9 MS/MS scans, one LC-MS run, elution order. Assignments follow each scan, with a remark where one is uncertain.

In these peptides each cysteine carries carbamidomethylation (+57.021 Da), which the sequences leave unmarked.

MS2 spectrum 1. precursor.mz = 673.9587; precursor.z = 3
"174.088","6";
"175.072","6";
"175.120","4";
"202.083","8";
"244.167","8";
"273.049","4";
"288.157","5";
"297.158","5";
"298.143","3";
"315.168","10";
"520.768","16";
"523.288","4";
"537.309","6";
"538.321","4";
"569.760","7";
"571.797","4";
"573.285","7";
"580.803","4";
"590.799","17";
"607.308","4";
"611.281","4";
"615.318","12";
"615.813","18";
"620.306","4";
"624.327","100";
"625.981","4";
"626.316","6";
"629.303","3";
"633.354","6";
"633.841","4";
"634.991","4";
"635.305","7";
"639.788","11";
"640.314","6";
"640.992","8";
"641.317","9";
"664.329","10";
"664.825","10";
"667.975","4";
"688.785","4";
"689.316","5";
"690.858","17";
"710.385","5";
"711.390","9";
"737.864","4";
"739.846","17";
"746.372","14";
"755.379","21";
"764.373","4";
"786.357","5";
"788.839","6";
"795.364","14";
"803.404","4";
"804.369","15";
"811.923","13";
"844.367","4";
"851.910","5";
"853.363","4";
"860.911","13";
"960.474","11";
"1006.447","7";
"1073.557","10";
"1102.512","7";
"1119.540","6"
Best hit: NSLETVGT(+79.97)PDS(+79.97)GRGRGEK, probability 0.90
From protein: Synaptotagmin-7 (Syt7, Q9R0N7)
Position in protein: 51-68
Observed mass: 2018.854 Da
Order not shown by the fragments: N1-S2, T5-V6, G7-T8, P9-R15, G16-K18
Fragment matches:
569.760,y10 2+
688.785,y12 2+
788.839,y14 2+
853.363,y15 2+
202.083,b2
315.168,b3
844.367,b15 2+
520.768,y10-H3PO4 2+
611.281,y11-H3PO4 2+
639.788,y12-H3PO4 2+
689.316,y13-H3PO4 2+
739.846,y14-H3PO4 2+
804.369,y15-H3PO4 2+
860.911,y16-H3PO4 2+
297.158,b3-H2O
298.143,b3-NH3
626.316,b6-H2O
795.364,b15-H3PO4 2+
174.088,a2
641.317,precursor-H3PO4 3+

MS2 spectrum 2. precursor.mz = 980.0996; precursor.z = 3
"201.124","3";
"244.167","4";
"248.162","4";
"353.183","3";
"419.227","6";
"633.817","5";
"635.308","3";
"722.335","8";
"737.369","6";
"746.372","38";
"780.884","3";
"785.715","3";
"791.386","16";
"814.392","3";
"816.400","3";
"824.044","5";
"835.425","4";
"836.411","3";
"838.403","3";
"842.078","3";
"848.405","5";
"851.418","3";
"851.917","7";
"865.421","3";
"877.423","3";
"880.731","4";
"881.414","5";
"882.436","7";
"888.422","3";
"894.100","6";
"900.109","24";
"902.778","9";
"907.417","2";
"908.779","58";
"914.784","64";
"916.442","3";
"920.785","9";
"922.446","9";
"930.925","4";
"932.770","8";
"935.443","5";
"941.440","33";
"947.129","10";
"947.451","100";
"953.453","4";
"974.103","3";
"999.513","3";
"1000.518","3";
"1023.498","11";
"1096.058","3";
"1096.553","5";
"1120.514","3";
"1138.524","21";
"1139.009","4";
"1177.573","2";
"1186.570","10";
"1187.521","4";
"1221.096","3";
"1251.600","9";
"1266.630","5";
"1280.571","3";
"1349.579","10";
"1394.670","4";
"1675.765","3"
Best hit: LSTS(+79.97)PATRDEAAS(+79.97)PGAKDTSLSSEGNTK, probability 0.85; or LST(+79.97)SPATRDEAAS(+79.97)PGAKDTSLSSEGNTK, probability 0.10
From protein: Transcription factor 20 (Tcf20, Q9EPQ8)
Position in protein: 600-627
Observed mass: 2937.277 Da
Order not shown by the fragments: L1-S2, T3-A12, G15-A16, S23-E24, G25-N26, T27-K28
Fragment matches (first sequence):
248.162,y2
419.227,y4
635.308,y6
722.335,y7
835.425,y8
922.446,y9
1023.498,y10
1138.524,y11
1266.630,y12
633.817,y12 2+
1394.670,y14
746.372,y15 2+
201.124,b2
1280.571,b12
1120.514,y11-H2O
737.369,y15-H2O 2+
780.884,y16-H3PO4 2+
816.400,y17-H3PO4 2+
851.917,y18-H3PO4 2+
916.442,y19-H3PO4 2+
1186.570,y24-H3PO4 2+
1349.579,b13-H3PO4
1187.521,b23-NH3 2+
947.451,precursor-H3PO4 3+
974.103,precursor-H2O 3+

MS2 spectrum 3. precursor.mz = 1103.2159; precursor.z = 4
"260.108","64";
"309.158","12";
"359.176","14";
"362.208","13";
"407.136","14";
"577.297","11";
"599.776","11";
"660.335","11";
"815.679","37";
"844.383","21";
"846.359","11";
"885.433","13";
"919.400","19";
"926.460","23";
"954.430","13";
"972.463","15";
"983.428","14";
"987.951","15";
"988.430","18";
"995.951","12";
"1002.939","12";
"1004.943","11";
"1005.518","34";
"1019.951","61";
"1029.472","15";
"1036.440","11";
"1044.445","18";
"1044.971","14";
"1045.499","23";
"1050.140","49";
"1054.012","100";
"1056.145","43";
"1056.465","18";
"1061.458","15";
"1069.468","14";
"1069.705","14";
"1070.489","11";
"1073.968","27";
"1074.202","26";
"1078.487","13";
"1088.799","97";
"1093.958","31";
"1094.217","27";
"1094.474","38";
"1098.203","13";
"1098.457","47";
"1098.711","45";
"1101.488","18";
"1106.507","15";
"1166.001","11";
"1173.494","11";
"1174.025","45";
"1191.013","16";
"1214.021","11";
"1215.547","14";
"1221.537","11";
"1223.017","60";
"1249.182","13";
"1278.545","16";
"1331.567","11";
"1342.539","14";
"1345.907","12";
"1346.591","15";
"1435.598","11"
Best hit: MQVDQEEPHTEEQQQQPQT(+79.97)PAENKAESEEM(+15.99)ETSQAGSK, probability 0.85
From protein: Heat shock 70 kDa protein 4 (Hspa4, Q61316)
Position in protein: 522-559
Observed mass: 4408.834 Da
Order not shown by the fragments: M1-Q2, D4-H9, T10-Q15, P17-T19, P20-E29, M30-T32, S33-Q34, A35-K38
Fragment matches:
362.208,y4
577.297,y6
954.430,y9
1019.951,y19 2+
1223.017,y22 2+
815.679,y22 3+
260.108,b2
359.176,b3
1094.474,b9
919.400,b15 2+
983.428,b16 2+
660.335,y7-H2O
987.951,y19-CH4SO 2+
1061.458,y20-H3PO4 2+
1174.025,y22-H3PO4 2+
1191.013,y22-CH4SO 2+
1214.021,y22-H2O 2+
1278.545,y23-NH3 2+
1435.598,b12-H2O
846.359,b14-H2O 2+
1221.537,b21-H3PO4 2+
1098.711,precursor-H2O 4+
407.136,internal PQT(+79.97)

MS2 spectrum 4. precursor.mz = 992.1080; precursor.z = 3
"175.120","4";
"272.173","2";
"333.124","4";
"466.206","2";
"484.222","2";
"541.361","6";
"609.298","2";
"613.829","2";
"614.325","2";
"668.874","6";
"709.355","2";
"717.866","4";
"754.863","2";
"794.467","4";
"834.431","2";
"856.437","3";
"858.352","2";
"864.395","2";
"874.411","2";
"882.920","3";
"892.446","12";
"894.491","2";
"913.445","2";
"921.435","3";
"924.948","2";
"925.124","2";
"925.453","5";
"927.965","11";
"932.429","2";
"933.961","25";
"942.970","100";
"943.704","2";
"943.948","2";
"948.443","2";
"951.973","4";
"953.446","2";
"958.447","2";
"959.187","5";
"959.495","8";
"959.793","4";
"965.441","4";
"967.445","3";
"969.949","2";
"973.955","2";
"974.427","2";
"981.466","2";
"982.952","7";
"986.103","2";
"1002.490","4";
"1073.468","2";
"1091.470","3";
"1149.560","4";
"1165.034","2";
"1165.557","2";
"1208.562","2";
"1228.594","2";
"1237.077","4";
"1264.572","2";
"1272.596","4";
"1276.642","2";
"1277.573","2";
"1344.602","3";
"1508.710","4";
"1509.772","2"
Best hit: M(+15.99)GQAGSTISNS(+79.97)HAQPFDFPDDSQNAKK, probability 0.30; or M(+15.99)GQAGS(+79.97)TISNSHAQPFDFPDDSQNAKK, probability 0.20; or M(+15.99)GQAGSTIS(+79.97)NSHAQPFDFPDDSQNAKK, probability 0.20; or M(+15.99)GQAGST(+79.97)ISNSHAQPFDFPDDSQNAKK, probability 0.15
From protein: Gap junction alpha-1 protein (Gja1, P23242)
Position in protein: 320-346
Observed mass: 2973.302 Da
Fragment matches (first sequence):
1002.490,y9
1149.560,y10
1508.710,y13
754.863,y13 2+
333.124,b3
1208.562,y22-H3PO4 2+
1237.077,y23-H3PO4 2+
1272.596,y24-H3PO4 2+
986.103,precursor-H2O 3+

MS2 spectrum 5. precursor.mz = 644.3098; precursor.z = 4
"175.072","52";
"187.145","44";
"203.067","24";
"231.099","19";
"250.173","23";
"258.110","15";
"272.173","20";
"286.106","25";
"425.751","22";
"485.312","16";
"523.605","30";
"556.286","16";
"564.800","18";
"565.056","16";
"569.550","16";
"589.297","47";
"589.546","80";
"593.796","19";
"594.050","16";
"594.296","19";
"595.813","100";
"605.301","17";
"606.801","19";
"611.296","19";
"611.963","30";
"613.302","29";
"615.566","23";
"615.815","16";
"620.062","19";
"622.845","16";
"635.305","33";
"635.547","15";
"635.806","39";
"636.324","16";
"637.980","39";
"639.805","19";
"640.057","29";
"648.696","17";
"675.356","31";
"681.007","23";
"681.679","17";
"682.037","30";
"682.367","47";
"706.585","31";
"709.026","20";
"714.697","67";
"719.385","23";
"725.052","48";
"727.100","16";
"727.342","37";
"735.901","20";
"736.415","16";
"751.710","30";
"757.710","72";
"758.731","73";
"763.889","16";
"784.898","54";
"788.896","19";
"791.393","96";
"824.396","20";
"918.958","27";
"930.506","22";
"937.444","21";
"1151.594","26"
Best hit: DSTETEEQKFLS(+79.97)RSLEDVKPR, probability 0.40; or DSTETEEQKFLSRS(+79.97)LEDVKPR, probability 0.20; or DST(+79.97)ETEEQKFLSRSLEDVKPR, probability 0.15; or DSTET(+79.97)EEQKFLSRSLEDVKPR, probability 0.10
From protein: Protein PRRC2C (Prrc2c, Q3TLH4)
Position in protein: 840-860
Observed mass: 2573.210 Da
Fragment matches (first sequence):
272.173,y2
250.173,y4 2+
763.889,y12 2+
681.007,y16 3+
714.697,y17 3+
757.710,y18 3+
791.393,y19 3+
593.796,y19 4+
203.067,b2
286.106,b3-H2O
175.072,a2
639.805,precursor-H2O 4+
640.057,precursor-NH3 4+
594.050,y19 4+ iso1
594.296,y19 4+ iso2

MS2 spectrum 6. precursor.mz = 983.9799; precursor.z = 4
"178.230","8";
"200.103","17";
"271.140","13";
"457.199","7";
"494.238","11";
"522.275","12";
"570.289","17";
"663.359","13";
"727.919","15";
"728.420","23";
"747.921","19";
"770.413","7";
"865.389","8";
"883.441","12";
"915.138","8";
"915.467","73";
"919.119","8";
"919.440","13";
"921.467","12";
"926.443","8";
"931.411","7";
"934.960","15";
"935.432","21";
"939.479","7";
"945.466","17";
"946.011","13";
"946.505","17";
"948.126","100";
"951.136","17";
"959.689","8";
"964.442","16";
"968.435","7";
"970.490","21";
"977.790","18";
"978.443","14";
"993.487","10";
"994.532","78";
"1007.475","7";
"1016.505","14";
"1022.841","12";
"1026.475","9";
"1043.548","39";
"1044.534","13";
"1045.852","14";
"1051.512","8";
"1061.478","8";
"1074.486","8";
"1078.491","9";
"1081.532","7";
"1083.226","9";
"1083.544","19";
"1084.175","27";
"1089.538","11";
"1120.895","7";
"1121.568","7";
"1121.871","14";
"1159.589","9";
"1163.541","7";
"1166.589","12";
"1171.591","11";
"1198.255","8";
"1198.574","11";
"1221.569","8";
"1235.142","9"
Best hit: GAAAADLLSSS(+79.97)PESQHGGTQPPGGGQPLLQPTKVDAAEGR, probability 0.50; or GAAAADLLSS(+79.97)SPESQHGGTQPPGGGQPLLQPTKVDAAEGR, probability 0.15; or GAAAADLLSSSPES(+79.97)QHGGTQPPGGGQPLLQPTKVDAAEGR, probability 0.10; or GAAAADLLS(+79.97)SSPESQHGGTQPPGGGQPLLQPTKVDAAEGR, probability 0.10
From protein: Tyrosine-protein phosphatase non-receptor type 23 (Ptpn23, Q6PB44)
Position in protein: 1169-1208
Observed mass: 3931.890 Da
Fragment matches (first sequence):
946.505,y9
1043.548,y10
522.275,y10 2+
1171.591,y11
747.921,y14 2+
946.011,y19 2+
994.532,y20 2+
663.359,y20 3+
970.490,y29 3+
1084.175,y32 3+
1121.871,y33 3+
1221.569,y36 3+
200.103,b3
271.140,b4
457.199,b6
570.289,b7
770.413,b9
926.443,b11-H3PO4
1061.478,b22-H2O 2+
1078.491,b24-H3PO4 2+
494.238,internal PPGGGQ

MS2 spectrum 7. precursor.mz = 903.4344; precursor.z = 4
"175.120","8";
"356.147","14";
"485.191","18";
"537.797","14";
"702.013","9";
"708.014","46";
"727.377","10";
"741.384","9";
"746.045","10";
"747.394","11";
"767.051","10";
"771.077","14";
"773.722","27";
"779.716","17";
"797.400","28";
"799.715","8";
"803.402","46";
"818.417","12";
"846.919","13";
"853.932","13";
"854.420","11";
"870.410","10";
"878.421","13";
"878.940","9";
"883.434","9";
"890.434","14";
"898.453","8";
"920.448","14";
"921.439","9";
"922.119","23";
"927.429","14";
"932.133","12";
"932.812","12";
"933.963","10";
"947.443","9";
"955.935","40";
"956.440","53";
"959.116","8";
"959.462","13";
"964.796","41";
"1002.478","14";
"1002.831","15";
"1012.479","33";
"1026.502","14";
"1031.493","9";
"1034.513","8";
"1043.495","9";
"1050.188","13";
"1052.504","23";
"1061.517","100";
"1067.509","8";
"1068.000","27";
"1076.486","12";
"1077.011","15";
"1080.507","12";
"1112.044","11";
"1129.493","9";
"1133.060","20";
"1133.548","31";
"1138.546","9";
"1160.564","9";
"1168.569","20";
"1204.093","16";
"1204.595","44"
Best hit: VMLPNS(+79.97)PEALGQATPGTSSGPGASSGPGGDHSELIVR, probability 0.85
From protein: Elongation factor 1-delta (Eef1d, Q91VK2)
Position in protein: 42-78
Observed mass: 3609.708 Da
Order not shown by the fragments: V1-A13, P15-T17, P21-G22, A23-V36
Fragment matches:
175.120,y1
741.384,y15 2+
818.417,y17 2+
846.919,y18 2+
890.434,y19 2+
933.963,y20 2+
1061.517,y23 2+
708.014,y23 3+
1112.044,y24 2+
1052.504,y23-H2O 2+
1138.546,y25-H2O 2+
921.439,b9-H3PO4
878.940,precursor-H3PO4 4+

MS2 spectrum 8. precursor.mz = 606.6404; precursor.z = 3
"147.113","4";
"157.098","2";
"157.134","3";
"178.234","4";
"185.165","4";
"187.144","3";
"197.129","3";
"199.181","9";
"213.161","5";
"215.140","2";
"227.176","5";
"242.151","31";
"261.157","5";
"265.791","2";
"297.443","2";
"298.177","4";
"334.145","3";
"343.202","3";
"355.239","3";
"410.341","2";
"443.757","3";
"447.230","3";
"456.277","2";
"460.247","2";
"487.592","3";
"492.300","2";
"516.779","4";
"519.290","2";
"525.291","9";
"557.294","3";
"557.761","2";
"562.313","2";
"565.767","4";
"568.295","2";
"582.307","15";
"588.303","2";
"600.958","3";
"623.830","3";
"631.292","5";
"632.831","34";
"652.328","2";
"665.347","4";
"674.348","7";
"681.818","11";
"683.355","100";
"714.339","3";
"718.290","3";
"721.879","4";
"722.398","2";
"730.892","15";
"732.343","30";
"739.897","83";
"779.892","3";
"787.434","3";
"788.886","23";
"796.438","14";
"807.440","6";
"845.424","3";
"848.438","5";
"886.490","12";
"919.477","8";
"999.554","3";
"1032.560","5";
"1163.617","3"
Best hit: GAILTTMLATRNFS(+79.97)GGK, probability 0.85; or GAILTTMLAT(+79.97)RNFSGGK, probability 0.15
From protein: Calcium/calmodulin-dependent protein kinase type II subunit alpha (Camk2a, P11798)
Position in protein: 301-317
Observed mass: 1816.899 Da
Order not shown by the fragments: G1-A2, L8-S14
Fragment matches (first sequence):
147.113,y1
261.157,y3
565.767,y10 2+
631.292,y11 2+
681.818,y12 2+
732.343,y13 2+
788.886,y14 2+
845.424,y15 2+
242.151,b3
355.239,b4
848.438,y8-H3PO4
919.477,y9-H3PO4
460.247,y9-H3PO4 2+
1032.560,y10-H3PO4
516.779,y10-H3PO4 2+
1163.617,y11-H3PO4
582.307,y11-H3PO4 2+
632.831,y12-H3PO4 2+
683.355,y13-H3PO4 2+
739.897,y14-H3PO4 2+
796.438,y15-H3PO4 2+
600.958,precursor-NH3 3+
187.144,internal LT-CO
197.129,internal LT-H2O
199.181,internal IL-CO
215.140,internal LT
227.176,internal IL
334.145,internal TTM
447.230,internal LTTM

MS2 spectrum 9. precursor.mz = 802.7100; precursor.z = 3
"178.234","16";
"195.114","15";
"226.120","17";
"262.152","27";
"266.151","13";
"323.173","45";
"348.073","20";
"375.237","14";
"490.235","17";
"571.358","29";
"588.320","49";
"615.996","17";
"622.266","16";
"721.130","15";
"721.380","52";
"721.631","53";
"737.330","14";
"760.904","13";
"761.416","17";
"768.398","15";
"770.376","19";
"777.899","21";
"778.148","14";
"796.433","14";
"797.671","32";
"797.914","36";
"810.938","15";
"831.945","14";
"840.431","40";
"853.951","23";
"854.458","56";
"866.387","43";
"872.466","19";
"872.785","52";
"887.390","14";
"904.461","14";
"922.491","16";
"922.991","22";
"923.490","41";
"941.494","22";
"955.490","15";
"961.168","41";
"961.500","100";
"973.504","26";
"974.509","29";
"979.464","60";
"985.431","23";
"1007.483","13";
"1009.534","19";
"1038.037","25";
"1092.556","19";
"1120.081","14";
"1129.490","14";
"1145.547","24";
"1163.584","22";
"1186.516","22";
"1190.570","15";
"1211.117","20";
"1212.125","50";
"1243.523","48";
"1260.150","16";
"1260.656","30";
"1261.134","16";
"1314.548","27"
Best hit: GRSGS(+79.97)IVELLAGGGSSCS(+79.97)PVLSR, probability 0.55; or GRS(+79.97)GSIVELLAGGGSSCS(+79.97)PVLSR, probability 0.20; or GRSGS(+79.97)IVELLAGGGSS(+79.97)CSPVLSR, probability 0.10; or GRS(+79.97)GSIVELLAGGGSS(+79.97)CSPVLSR, probability 0.05
From protein: Huntingtin (Htt, P42859)
Position in protein: 394-416
Observed mass: 2405.108 Da
Fragment matches (first sequence):
262.152,y2
375.237,y3
571.358,y5
985.431,y8
1129.490,y10
1186.516,y11
1243.523,y12
622.266,y12 2+
1314.548,y13
737.330,b7
866.387,b8
979.464,b9
490.235,b9 2+
1092.556,b10
1163.584,b11
1145.547,y12-H3PO4
768.398,b8-H3PO4

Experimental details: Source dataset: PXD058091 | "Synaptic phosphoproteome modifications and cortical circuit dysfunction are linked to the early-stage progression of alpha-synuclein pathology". Organism(s): Mus musculus. enzyme=trypsin. Fragmentation: HCD; instrument: Orbitrap Fusion Lumos.